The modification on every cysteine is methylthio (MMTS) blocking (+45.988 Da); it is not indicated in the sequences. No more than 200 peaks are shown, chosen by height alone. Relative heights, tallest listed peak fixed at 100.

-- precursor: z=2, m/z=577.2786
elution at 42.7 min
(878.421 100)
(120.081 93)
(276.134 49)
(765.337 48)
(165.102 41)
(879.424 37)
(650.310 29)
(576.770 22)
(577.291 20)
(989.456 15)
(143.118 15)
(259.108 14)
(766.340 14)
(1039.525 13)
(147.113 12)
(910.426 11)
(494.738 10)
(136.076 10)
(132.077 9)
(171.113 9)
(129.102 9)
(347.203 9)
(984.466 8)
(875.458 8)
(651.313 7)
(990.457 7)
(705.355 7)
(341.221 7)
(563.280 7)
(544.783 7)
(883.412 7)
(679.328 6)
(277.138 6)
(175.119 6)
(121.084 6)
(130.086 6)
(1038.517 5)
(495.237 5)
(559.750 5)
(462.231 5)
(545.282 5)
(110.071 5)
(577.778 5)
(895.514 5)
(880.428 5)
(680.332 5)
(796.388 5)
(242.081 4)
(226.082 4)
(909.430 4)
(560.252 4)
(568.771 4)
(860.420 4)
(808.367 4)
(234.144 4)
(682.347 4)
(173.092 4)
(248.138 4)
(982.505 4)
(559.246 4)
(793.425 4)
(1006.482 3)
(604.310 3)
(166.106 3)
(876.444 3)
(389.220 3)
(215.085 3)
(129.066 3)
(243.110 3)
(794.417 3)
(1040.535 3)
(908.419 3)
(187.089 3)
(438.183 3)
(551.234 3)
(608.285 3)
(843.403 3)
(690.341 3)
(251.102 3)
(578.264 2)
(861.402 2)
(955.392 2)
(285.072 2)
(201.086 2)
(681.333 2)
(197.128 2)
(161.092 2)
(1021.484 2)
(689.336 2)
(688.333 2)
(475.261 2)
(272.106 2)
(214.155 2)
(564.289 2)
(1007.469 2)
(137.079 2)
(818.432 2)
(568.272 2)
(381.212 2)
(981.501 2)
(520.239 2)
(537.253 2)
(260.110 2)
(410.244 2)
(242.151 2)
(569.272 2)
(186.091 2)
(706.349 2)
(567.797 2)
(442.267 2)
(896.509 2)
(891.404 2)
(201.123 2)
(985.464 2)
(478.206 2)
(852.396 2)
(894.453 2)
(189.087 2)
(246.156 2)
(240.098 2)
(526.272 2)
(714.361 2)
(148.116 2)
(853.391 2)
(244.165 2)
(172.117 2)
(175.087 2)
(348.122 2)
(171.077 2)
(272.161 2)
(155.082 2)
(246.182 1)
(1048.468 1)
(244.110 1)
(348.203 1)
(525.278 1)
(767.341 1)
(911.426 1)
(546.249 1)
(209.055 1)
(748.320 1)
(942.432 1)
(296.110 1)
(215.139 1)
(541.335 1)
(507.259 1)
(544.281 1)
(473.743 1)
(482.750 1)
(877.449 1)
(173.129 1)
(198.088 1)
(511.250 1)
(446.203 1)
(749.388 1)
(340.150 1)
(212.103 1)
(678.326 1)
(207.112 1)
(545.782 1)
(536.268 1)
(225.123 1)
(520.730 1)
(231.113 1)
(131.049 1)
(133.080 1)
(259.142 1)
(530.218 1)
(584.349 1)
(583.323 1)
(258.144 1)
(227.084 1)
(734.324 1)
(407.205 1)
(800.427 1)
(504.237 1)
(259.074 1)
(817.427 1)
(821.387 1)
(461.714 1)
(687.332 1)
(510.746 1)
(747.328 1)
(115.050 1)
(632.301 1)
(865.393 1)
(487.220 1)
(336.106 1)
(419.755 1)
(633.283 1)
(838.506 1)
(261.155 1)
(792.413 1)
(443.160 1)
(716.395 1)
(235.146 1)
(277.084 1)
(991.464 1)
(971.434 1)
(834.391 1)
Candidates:
- FQLDSTDTAR 99%
PTMs: none
Elemental formula: C48H76N14O19
Monoisotopic mass: 1152.5411 Da
Precursor mass error: +1.3 ppm
Protein's organism: Rattus norvegicus
Labelled peaks:
ion	m/z
y8+	878.421
imm F	120.081
b2+	276.134
y7+	765.337
y8+ M+1	879.424
y6+	650.310
y9-NH3+	989.456
b2-NH3+	259.108
y7+ M+1	766.340
y9-H2O++	494.738
y3+	347.203
y6+ M+1	651.313
y9-NH3+ M+1	990.457
y5+	563.280
b2+ M+1	277.138
y1+	175.119
imm F M+1	121.084
y9-H2O++ M+1	495.237
y4+	462.231
y8+ M+2	880.428
TA internal	173.092
a2+	248.138
y9+	1006.482
b3+	389.220
y8-NH3+	861.402
ST-CO internal	161.092
QL-CO internal	214.155
prec-H2O++	568.272
b2-NH3+ M+1	260.110
QL internal	242.151
ST internal	189.087
y2+	246.156
ST-H2O internal	171.077
TA-H2O internal	155.082
y3+ M+1	348.203
y7+ M+2	767.341
y5-NH3+	546.249
y7-H2O+	747.328
y6-H2O+	632.301
b4-NH3+	487.220
y6-NH3+	633.283
y9-NH3+ M+2	991.464
Probable second peptide in the scan: AEM[Oxidation]EAAVAACK (2+, m/z 578.25): y1+ 147.113, b2+ 201.086, y2+ 296.110, b3+ 348.122, y4+ 438.183, y5+ 537.253, y6+ 608.285, y7+ 679.328, y8+ 808.367

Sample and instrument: The sample under study is from Rattus norvegicus. The study asks how a spontaneous nonsense mutation in the Tuft1 gene, found in the BXH6 recombinant inbred rat strain, affects glucose and lipid metabolism. Liver proteomes of four wild-type and four Tuft1 mutant BXH6 rats were compared by label-free DDA proteomics. Experimental condition: strain: BXH6 recombinant inbred; material: liver; genotype: wild type. Protein cleavage by trypsin. The spectra come from Orbitrap Exploris 480, and fragmentation was by HCD.